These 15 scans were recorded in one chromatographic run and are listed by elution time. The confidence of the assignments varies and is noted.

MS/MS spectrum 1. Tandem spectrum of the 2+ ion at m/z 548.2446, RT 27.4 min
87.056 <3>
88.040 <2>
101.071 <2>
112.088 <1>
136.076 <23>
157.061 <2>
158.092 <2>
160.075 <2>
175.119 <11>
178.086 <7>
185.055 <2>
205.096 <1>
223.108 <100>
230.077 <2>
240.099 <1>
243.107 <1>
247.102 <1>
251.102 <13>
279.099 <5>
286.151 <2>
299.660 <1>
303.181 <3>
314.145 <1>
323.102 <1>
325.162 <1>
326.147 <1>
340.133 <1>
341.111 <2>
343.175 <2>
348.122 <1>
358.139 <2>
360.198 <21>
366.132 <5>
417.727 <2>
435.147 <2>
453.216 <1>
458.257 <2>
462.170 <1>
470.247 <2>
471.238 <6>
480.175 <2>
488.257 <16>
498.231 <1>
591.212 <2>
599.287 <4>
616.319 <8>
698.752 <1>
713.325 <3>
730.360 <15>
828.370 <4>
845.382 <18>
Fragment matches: 175.119 = y1; 303.181 = y2; 360.198 = y3; 488.257 = y4; 616.319 = y5; 730.360 = y6; 845.382 = y7; 251.102 = b2; 366.132 = b3; 480.175 = b4; 158.092 = y1-NH3; 286.151 = y2-NH3; 343.175 = y3-NH3; 470.247 = y4-H2O; 471.238 = y4-NH3; 599.287 = y5-NH3; 713.325 = y6-NH3; 828.370 = y7-NH3; 348.122 = b3-H2O; 462.170 = b4-H2O; 591.212 = b5-NH3; 223.108 = a2; 230.077 = DN internal; 243.107 = NQ internal; 279.099 = YD internal; 314.145 = QQG internal; 87.056 = imm(N); 88.040 = imm(D); 101.071 = imm(Q); 112.088 = imm(R-NH3); 136.076 = imm(Y)
Ranking:
  SYDNQQGQR (99%)
Formula: C43H66N16O18; Protein: Single-stranded DNA-binding protein (ssb, P66854); Species: Streptococcus pneumoniae

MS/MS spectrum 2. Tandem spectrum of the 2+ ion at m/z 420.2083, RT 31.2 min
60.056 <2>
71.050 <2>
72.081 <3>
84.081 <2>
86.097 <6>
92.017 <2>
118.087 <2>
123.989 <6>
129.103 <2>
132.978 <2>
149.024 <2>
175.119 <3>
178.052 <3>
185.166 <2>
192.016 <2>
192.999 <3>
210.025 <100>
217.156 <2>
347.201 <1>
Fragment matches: none made
Ranking: no reliable match

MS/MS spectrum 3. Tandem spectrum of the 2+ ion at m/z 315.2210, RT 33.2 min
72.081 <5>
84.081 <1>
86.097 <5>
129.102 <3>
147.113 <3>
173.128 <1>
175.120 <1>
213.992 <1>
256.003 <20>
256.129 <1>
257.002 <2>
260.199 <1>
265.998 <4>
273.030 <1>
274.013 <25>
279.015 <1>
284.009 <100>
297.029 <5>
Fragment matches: none made
Ranking: no peptide assigned

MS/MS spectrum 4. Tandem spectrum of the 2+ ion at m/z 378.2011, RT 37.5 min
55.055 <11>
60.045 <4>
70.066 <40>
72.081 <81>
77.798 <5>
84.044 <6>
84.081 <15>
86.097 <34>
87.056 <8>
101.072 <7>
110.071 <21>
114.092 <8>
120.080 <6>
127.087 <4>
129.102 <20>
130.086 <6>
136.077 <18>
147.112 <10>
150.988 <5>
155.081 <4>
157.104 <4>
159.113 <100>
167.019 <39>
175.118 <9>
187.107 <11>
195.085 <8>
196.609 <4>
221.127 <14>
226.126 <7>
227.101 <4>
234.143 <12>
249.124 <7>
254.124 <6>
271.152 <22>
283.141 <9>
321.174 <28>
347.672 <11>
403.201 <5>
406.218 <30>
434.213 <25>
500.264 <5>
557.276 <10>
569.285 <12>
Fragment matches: 147.112 = y1; 234.143 = y2; 321.174 = y3; 569.285 = y5; 187.107 = b2; 129.102 = y1-H2O; 130.086 = y1-NH3; 60.045 = a1; 159.113 = a2; 72.081 = imm(V); 84.081 = imm(K-NH3); 120.080 = imm(F)
Ranking:
  SVTFSSK (55%)

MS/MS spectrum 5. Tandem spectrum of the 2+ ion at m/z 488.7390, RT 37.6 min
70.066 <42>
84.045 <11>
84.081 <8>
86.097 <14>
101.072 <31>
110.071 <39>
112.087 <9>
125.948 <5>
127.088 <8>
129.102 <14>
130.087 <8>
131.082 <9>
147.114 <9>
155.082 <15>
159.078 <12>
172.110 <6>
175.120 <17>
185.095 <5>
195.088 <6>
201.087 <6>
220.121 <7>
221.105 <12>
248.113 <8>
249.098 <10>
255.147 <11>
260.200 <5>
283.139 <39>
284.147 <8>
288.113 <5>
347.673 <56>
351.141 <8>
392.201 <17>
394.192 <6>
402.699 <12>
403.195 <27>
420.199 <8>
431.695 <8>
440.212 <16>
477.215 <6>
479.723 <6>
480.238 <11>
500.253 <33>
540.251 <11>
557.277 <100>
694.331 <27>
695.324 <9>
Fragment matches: none made
Ranking: unknown

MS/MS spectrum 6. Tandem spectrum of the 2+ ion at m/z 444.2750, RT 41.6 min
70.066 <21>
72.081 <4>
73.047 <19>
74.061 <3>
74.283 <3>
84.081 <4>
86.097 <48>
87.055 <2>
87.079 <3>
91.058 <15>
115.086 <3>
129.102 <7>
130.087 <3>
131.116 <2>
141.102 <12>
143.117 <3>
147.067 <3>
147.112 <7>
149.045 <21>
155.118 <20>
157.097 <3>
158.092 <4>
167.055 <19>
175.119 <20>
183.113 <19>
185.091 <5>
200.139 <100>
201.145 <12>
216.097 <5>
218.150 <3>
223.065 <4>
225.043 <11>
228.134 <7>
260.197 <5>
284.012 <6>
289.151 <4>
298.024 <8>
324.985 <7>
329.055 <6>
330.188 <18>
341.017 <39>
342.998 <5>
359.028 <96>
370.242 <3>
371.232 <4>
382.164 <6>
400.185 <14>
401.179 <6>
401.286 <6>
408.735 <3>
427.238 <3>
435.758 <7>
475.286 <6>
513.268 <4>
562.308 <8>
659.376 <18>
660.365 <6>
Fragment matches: 147.112 = y1; 260.197 = y2; 475.286 = y4; 200.139 = b2; 129.102 = y1-H2O; 130.087 = y1-NH3; 183.113 = b2-NH3; 435.758 = precursor-NH3(2+); 74.061 = imm(T); 84.081 = imm(K-NH3); 86.097 = imm(L/I); 87.055 = imm(N)
Ranking:
  KARGNTLK (30%)

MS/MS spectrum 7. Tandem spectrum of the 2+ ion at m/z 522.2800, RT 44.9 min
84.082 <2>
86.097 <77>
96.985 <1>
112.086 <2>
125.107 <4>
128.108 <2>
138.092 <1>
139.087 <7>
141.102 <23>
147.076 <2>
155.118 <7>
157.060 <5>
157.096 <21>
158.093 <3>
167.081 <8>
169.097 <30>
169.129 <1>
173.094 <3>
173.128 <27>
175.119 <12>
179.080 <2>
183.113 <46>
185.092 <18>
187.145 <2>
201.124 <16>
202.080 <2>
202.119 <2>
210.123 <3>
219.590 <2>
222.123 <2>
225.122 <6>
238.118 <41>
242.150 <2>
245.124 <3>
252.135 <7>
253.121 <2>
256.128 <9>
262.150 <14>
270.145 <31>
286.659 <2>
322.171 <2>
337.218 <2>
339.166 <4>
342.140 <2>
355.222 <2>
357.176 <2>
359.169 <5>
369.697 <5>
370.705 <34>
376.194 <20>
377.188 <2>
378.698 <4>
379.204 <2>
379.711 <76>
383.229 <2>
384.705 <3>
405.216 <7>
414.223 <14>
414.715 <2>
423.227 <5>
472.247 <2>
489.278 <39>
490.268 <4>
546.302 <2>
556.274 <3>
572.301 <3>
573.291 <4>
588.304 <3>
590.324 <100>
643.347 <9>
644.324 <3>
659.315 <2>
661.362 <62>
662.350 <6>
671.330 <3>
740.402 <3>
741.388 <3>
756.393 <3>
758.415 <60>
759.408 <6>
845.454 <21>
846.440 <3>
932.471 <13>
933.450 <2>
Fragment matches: none made
Ranking: none found

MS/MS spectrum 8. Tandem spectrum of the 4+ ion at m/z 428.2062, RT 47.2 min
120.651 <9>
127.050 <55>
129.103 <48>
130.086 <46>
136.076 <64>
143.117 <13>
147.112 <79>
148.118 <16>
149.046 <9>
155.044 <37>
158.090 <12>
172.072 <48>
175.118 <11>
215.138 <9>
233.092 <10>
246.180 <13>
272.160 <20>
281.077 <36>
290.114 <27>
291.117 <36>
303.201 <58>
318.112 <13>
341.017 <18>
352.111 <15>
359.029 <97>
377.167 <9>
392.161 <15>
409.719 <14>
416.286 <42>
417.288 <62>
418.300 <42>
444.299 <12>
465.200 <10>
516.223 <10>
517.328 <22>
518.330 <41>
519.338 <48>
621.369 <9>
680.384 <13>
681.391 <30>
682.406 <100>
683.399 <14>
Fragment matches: none made
Ranking: not identified

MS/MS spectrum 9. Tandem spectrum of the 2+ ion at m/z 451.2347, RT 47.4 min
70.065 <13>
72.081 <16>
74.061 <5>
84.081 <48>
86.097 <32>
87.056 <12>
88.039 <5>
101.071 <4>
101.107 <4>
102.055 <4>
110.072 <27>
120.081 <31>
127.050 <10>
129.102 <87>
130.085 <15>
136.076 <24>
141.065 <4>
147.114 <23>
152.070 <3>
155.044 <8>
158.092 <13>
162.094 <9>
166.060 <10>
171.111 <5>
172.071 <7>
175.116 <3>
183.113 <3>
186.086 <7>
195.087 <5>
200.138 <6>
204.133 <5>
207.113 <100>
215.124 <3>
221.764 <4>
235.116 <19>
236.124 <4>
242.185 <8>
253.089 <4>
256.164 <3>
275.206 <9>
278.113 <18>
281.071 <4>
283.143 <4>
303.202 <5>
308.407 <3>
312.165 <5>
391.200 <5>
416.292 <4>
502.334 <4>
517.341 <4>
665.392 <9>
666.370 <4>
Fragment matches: none made
Ranking: unidentified

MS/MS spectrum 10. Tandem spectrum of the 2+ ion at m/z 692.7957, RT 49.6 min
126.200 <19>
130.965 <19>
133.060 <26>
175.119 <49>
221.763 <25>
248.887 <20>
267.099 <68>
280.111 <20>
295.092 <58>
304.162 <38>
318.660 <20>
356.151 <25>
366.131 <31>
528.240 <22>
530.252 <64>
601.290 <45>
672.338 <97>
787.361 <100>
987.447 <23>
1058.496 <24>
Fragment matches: none made
Ranking: not identified

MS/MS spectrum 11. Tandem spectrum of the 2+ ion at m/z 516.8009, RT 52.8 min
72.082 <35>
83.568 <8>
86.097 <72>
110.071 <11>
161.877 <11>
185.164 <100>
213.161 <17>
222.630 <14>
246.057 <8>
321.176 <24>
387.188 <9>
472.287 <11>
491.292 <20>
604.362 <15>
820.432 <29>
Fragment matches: 321.176 = y3; 491.292 = y5; 604.362 = y6; 820.432 = y8; 213.161 = b2; 185.164 = a2; 387.188 = SEIG internal; 72.082 = imm(V); 86.097 = imm(L/I)
Ranking:
  VISEIGLSSK (90%)
Formula: C45H81N11O16; Protein: Acetyl-coenzyme A carboxylase carboxyl transferase subunit alpha (accA, Q9FBB7); Species: Streptococcus pneumoniae

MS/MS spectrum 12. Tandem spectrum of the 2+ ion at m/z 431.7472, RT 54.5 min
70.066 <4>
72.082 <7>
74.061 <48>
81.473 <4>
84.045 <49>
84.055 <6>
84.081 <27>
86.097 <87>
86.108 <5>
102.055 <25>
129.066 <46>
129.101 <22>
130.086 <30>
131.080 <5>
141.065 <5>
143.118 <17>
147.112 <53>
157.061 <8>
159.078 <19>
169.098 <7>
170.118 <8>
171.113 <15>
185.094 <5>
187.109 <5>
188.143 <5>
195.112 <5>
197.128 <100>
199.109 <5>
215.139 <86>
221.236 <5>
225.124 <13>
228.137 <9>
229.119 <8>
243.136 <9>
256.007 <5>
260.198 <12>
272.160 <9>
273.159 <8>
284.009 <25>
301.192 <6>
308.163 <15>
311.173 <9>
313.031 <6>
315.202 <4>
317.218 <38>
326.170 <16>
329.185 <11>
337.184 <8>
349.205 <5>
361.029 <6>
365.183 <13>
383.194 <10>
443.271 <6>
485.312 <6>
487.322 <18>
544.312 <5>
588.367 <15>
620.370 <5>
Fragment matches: none made
Ranking: unidentified

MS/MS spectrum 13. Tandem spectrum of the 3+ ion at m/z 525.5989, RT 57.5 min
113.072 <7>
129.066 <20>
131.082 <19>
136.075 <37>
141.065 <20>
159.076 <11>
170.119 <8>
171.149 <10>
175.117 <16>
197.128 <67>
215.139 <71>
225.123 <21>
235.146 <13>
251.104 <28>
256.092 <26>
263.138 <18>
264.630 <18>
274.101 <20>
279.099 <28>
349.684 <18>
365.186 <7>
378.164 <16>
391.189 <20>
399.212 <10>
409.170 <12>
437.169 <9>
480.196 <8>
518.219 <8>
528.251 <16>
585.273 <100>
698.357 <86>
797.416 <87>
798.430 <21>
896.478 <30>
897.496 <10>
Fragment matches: 175.117 = y1; 391.189 = y3; 528.251 = y4; 264.630 = y4(2+); 585.273 = y5; 698.357 = y6; 349.684 = y6(2+); 797.416 = y7; 399.212 = y7(2+); 896.478 = y8; 225.123 = b2-H2O; 215.139 = a2; 131.082 = GT-CO internal; 141.065 = GT-H2O internal; 159.076 = GT internal; 256.092 = GTD-H2O internal; 263.138 = YV internal; 274.101 = GTD internal; 378.164 = DYV internal; 136.075 = imm(Y)
Ranking:
  EIGTDYVVIGHSER (99%)
Formula: C68H107N19O24; Protein: Triosephosphate isomerase (tpiA, Q04JH4); Species: Streptococcus pneumoniae

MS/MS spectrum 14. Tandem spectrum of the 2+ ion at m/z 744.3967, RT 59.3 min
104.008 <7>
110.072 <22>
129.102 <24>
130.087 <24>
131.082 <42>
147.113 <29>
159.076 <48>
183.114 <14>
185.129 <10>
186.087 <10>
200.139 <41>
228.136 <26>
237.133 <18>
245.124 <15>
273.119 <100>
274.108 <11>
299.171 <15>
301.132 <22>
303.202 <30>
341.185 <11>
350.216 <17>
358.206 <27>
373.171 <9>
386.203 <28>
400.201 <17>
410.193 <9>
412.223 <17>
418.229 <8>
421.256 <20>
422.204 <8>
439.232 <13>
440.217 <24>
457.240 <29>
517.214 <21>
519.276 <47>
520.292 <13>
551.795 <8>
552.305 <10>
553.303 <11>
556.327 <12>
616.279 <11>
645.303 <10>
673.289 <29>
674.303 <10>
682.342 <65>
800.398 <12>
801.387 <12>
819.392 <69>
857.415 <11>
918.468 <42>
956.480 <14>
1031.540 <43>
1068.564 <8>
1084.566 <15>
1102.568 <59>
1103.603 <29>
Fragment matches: 147.113 = y1; 303.202 = y3; 418.229 = y4; 519.276 = y5; 682.342 = y6; 819.392 = y7; 918.468 = y8; 551.795 = y10(2+); 159.076 = b2; 273.119 = b3; 386.203 = b4; 457.240 = b5; 129.102 = y1-H2O; 130.087 = y1-NH3; 801.387 = y7-H2O; 439.232 = b5-H2O; 440.217 = b5-NH3; 553.303 = b6-NH3; 131.082 = a2; 245.124 = a3; 358.206 = a4; 185.129 = IA internal; 186.087 = AN internal; 200.139 = NI-CO internal; 228.136 = NI internal; 237.133 = VH internal; 299.171 = ANI internal; 301.132 = HY internal; 350.216 = LVH internal; 373.171 = TDGV internal; 421.256 = ALVH internal; 110.072 = imm(H)
Ranking:
  SANIALVHYTDGVK (99%)
Formula: C66H106N18O21; Protein: Large ribosomal subunit protein uL2 (rplB, Q04MN3); Species: Streptococcus pneumoniae

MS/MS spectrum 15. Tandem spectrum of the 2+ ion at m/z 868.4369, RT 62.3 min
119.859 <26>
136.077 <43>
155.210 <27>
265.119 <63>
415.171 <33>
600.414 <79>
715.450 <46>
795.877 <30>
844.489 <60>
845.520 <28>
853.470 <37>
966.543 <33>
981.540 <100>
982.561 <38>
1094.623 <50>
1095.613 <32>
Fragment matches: 600.414 = y5; 844.489 = y7; 981.540 = y8; 1094.623 = y9; 265.119 = a2; 136.077 = imm(Y)
Ranking:
  EYADYLHEDLAIRK (90%)
Formula: C78H118N20O25; Protein: Small ribosomal subunit protein uS3 (rpsC, Q04MN0); Species: Streptococcus pneumoniae

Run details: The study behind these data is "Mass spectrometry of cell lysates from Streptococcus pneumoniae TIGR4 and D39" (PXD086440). The study's record names Streptococcus pneumoniae TIGR4 and Streptococcus pneumoniae D39. Filtered lysates separated on Superdex 75 SEC; fractions 4-5 concentrated (10 kDa cutoff), run on 12% SDS-PAGE, Coomassie-stained bands excised and trypsin-digested; LC-MS/MS on Q Exactive HF. The proteins were cleaved with trypsin. Which instrument and fragmentation? Q Exactive HF and HCD.